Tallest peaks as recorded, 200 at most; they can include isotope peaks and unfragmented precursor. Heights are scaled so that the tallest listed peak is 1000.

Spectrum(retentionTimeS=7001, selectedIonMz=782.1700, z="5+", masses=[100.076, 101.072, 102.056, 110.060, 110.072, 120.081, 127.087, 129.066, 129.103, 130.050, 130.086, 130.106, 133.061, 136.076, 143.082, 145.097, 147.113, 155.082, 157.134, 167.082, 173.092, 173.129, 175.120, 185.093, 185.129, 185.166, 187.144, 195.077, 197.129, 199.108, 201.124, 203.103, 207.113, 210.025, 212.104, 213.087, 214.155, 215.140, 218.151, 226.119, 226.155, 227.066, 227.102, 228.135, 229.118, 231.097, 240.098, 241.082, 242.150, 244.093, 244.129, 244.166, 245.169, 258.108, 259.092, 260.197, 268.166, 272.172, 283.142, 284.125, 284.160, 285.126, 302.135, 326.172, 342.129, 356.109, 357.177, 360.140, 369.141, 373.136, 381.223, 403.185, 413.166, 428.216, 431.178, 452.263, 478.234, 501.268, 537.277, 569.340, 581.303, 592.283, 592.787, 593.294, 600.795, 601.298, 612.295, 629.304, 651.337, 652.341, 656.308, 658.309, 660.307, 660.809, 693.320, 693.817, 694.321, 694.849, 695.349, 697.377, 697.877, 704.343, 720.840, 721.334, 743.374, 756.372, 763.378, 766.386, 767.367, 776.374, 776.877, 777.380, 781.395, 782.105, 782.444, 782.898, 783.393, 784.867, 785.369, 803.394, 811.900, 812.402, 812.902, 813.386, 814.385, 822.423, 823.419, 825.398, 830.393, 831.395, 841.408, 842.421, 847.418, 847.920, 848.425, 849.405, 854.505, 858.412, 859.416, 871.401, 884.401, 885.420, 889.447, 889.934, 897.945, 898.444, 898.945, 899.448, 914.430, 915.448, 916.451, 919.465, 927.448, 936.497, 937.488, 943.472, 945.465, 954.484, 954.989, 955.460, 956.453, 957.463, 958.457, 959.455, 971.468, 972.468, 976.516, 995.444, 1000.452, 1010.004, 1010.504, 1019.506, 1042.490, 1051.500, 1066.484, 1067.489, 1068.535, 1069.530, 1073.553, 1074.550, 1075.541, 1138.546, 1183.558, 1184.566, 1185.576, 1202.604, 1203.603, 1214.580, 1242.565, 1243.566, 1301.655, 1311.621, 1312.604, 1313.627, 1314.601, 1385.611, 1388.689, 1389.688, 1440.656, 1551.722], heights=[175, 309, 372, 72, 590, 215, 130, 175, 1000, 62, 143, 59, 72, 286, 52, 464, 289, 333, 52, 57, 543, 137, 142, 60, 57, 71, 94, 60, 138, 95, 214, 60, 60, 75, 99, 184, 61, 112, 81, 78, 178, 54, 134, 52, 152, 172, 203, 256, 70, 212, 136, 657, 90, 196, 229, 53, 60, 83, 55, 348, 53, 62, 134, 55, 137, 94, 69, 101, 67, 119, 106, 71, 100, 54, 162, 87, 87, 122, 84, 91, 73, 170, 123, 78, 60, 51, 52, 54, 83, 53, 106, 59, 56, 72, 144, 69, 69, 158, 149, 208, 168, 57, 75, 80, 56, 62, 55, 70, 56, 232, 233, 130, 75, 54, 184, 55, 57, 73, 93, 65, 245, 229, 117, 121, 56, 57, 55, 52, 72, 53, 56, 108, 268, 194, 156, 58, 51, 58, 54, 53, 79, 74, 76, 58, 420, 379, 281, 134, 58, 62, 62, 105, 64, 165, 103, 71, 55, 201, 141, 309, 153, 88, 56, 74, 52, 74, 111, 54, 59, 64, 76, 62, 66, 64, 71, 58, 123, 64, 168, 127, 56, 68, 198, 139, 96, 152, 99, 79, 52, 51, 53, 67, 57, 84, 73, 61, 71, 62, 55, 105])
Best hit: ATEEPEDVRSEAALDQ(deam)EQITAAYSVEHNQLEAHPK
Match confidence: 0.45
Alternatives: ATEEPEDVRSEAALDQEQ(deam)ITAAYSVEHNQLEAHPK 0.45; ATEEPEDVRSEAALDQEQITAAYSVEHNQLEAHPK selected as M+1 0.10
Protein match: Protein PRRC2C (PRRC2C, Q9Y520)
Protein positions: 825-859
Taxon: Homo sapiens
Measured neutral mass: 3905.814 Da
Labelled peaks for the leading candidate: 147.113 (y(1)), 244.166 (y(2)), 381.223 (y(3)), 452.263 (y(4)), 581.303 (y(5)), 936.497 (y(8)), 1073.553 (y(9)), 537.277 (y(9)++), 1202.604 (y(10)), 1301.655 (y(11)), 651.337 (y(11)++), 1388.689 (y(12)), 694.849 (y(12)++), 776.374 (y(13)++), 811.900 (y(14)++), 847.418 (y(15)++), 897.945 (y(16)++), 954.484 (y(17)++), 841.408 (y(22)+++), 173.092 (b(2)), 302.135 (b(3)), 431.178 (b(4)), 1314.601 (b(12)), 1385.611 (b(13)), 693.320 (b(13)++), 1000.452 (b(18)++), 129.103 (y(1)-H2O), 130.086 (y(1)-NH3), 226.155 (y(2)-H2O), 919.465 (y(8)-NH3), 767.367 (y(13)-H2O++), 803.394 (y(14)-NH3++), 945.465 (y(17)-H2O++), 1010.004 (y(18)-NH3++), 1138.546 (y(20)-H2O++), 155.082 (b(2)-H2O), 284.125 (b(3)-H2O), 413.166 (b(4)-H2O), 145.097 (a(2)), 403.185 (a(4)), 143.082 (internal-AA), 157.134 (internal-AL-CO), 185.129 (internal-AL), 187.144 (internal-IT-CO), 197.129 (internal-IT-H2O), 199.108 (internal-EP-CO), 201.124 (internal-LD-CO), 203.103 (internal-TE-CO), 213.087 (internal-TE-H2O), 214.155 (internal-QI-CO), 215.140 (internal-IT), 226.119 (internal-TAA-H2O), 227.102 (internal-EP), 229.118 (internal-LD), 231.097 (internal-TE), 240.098 (internal-EQ-H2O), 241.082 (internal-EE-H2O), 242.150 (internal-QI), 244.129 (internal-TAA), 258.108 (internal-EQ), 259.092 (internal-EE), 342.129 (internal-PED), 360.140 (internal-TEE), 101.072 (immonium Q), 102.056 (immonium E), 110.072 (immonium H), 136.076 (immonium Y), 130.106 (y(1)-H2O iso1), 245.169 (y(2) iso1), 285.126 (b(3)-H2O iso1), 693.817 (b(13)++ iso1), 694.321 (b(13)++ iso2), 695.349 (y(12)++ iso1), 776.877 (y(13)++ iso1), 777.380 (y(13)++ iso2), 812.402 (y(14)++ iso1), 812.902 (y(14)++ iso2), 847.920 (y(15)++ iso1), 848.425 (y(15)++ iso2), 898.444 (y(16)++ iso1), 898.945 (y(16)++ iso2), 899.448 (y(16)++ iso3), 954.989 (y(17)++ iso1), 1010.504 (y(18)-NH3++ iso1), 1074.550 (y(9) iso1), 1203.603 (y(10) iso1), 1389.688 (y(12) iso1)

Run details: The sample analysed here came from Homo sapiens. Conditions of this sample: material: peripheral blood mononuclear cells; treatment: inflammatory stimulation plus dexamethasone; extract: nuclear proteins; method: Q Exactive LC-MS/MS. Proteins were cut into peptides with trypsin. Precursor fragmentation: HCD.